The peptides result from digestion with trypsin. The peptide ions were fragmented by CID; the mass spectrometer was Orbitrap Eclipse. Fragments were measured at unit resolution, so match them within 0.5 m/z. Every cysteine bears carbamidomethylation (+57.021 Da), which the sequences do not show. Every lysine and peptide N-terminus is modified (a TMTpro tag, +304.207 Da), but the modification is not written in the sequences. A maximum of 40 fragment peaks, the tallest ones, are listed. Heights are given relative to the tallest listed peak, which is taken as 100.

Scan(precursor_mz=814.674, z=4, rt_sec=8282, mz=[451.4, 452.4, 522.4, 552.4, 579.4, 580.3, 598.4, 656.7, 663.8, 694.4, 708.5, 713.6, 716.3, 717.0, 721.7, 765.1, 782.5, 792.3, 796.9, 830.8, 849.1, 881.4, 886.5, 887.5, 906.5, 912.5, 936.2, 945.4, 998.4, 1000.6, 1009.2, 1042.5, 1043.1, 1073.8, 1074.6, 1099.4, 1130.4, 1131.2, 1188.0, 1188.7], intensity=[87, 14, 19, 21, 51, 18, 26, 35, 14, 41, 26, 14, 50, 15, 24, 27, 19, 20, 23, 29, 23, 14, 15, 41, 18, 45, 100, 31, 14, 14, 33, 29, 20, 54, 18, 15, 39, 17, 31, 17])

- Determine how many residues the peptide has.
  21 amino acid residues.

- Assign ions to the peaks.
  451.4,y1
522.4,y2
579.4,y3
694.4,y4
598.4,b5^2
721.7,b7^2
765.1,b8^2
830.8,b9^2
887.5,b10^2
945.4,b11^2
1009.2,b12^2
1073.8,b13^2
1130.4,b14^2
1188.0,b15^2
936.2,b11-H2O^2
452.4,y1 13C
580.3,y3 13C

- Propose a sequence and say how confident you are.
  KLMTIMDSMNDQELDSTDGAK
Match confidence: 0.99